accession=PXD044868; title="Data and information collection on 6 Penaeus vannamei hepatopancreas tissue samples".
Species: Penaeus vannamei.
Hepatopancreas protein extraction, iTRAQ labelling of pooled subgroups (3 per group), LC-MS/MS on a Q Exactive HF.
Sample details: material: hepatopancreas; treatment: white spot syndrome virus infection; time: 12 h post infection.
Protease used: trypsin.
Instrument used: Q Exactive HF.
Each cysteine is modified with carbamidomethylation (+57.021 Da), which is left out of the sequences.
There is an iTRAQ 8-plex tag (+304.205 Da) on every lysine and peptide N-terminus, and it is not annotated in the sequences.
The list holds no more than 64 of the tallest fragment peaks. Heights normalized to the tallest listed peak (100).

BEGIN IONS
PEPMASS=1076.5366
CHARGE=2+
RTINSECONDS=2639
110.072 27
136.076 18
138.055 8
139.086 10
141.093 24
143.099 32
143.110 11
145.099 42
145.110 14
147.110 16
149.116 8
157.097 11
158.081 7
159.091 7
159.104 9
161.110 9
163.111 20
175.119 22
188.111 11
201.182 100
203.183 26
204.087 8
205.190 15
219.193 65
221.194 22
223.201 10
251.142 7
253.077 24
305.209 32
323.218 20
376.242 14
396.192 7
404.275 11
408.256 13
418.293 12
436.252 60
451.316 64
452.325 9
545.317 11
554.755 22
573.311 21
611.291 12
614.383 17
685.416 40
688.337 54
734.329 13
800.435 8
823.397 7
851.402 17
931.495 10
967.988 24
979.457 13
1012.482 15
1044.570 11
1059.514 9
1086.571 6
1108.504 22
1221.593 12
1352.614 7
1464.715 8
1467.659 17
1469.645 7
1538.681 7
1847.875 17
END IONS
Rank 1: MHDYQELMDAYK - 0.99
Chemical formula: C81[13C]14H146N22[15N]2O28S2; Theoretical neutral mass: 2151.0590 Da; Mass error: -0.2 ppm; Intensity explained: 44%; Organism: Penaeus vannamei; Precursor neutral mass: 2151.059 Da; Residues the ladder does not order: none
Fragment matches: 110.072: immonium H | 136.076: immonium Y | 305.209: tag ion | 408.256: a1 | 436.252: b1 | 451.316: y1 | 545.317: a2 | 554.755: b6²⁺ | 573.311: b2 | 611.291: b7²⁺ | 614.383: y2 | 685.416: y3 | 688.337: b3 | 734.329: b9²⁺ | 800.435: y4 | 851.402: b4 | 931.495: y5 | 979.457: b5 | 1044.570: y6 | 1108.504: b6 | 1221.593: b7 | 1352.614: b8 | 1464.715: y9 | 1467.659: b9 | 1538.681: b10